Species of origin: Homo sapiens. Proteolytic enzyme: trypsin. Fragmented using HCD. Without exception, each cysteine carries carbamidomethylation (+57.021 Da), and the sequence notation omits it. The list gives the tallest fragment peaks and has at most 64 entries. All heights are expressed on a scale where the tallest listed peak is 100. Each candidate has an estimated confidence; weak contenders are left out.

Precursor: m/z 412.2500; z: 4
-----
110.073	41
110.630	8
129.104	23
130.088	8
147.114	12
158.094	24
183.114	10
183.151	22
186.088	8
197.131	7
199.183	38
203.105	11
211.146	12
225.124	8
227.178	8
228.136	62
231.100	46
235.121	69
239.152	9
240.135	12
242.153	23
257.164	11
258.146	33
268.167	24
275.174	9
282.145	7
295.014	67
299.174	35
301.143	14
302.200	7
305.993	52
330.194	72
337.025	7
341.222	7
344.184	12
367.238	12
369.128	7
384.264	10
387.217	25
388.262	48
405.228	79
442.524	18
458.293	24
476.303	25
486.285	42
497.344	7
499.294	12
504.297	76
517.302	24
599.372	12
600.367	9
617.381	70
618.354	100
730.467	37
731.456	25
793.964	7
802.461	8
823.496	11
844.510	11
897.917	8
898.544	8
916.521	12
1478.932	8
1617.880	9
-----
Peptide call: HPIGVLLNAITELQK
Confidence in the match: near certain, 99%
Modified residues: none | Theoretical neutral mass: 1644.9563 Da | Source protein: Protein MEMO1 (MEMO1, Q9Y316) | Organism: Homo sapiens | Order taken from the database: H1-P2, I3-G4, A9-I10
Labelled peaks: 110.07 (Imm-H) | 129.10 (y1-H2O) | 130.09 (y1-NH3) | 147.11 (y1) | 158.09 (internal-NA-CO) | 183.15 (internal-PI-CO) | 186.09 (internal-NA) | 199.18 (internal-LL-CO) | 203.11 (internal-TE-CO) | 211.15 (internal-PI) | 227.18 (internal-LL) | 228.14 (internal-LN) | 231.10 (internal-TE) | 235.12 (b2) | 242.15 (internal-LQ) | 257.16 (y2-H2O) | 258.15 (y2-NH3) | 268.17 (internal-PIG) | 275.17 (y2) | 299.17 (internal-LNA) | 330.19 (b3-H2O) | 341.22 (internal-LLN) | 344.18 (internal-ITE) | 367.24 (internal-PIGV) | 387.22 (b4-H2O) | 388.26 (y3) | 405.23 (b4) | 476.30 (a5) | 486.29 (b5-H2O) | 499.29 (y4-H2O) | 504.30 (b5) | 517.30 (y4) | 599.37 (b6-H2O) | 617.38 (b6) | 618.35 (y5) | 730.47 (b7) | 823.50 (prec++) | 844.51 (b8) | 916.52 (y8)